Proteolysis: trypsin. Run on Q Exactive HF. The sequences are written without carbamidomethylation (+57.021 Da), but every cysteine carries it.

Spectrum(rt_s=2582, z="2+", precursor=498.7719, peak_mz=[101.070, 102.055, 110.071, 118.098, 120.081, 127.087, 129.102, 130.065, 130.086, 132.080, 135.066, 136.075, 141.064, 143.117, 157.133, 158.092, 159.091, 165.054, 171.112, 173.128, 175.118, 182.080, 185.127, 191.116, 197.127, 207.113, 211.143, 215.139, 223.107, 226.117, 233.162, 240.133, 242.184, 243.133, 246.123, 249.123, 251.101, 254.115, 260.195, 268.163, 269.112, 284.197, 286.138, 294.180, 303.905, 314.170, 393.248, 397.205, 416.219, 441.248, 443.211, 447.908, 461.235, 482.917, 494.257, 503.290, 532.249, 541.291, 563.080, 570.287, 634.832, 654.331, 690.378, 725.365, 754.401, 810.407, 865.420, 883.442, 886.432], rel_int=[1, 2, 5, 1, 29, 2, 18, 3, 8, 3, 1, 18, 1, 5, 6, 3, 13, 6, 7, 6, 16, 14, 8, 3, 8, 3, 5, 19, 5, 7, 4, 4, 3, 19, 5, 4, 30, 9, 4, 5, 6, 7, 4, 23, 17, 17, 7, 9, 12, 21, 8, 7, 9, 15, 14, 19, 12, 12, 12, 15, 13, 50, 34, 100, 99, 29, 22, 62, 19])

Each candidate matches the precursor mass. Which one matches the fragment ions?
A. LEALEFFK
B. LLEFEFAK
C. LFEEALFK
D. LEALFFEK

Option: A; peptide: LEALEFFK. b and y ions that find a matching peak: 7 for A, 3 for B, 2 for C and 5 for D.

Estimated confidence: 99%
Ion assignments: 102.055 E immonium | 120.081 F immonium | 129.102 y1-H2O+ | 130.086 y1-NH3+ | 215.139 a2+ | 243.133 b2+ | 294.180 y2+ | 314.170 b3+ | 441.248 y3+ | 443.211 internal EALE | 461.235 internal ALEF | 570.287 y4+ | 754.401 y6+ | 883.442 y7+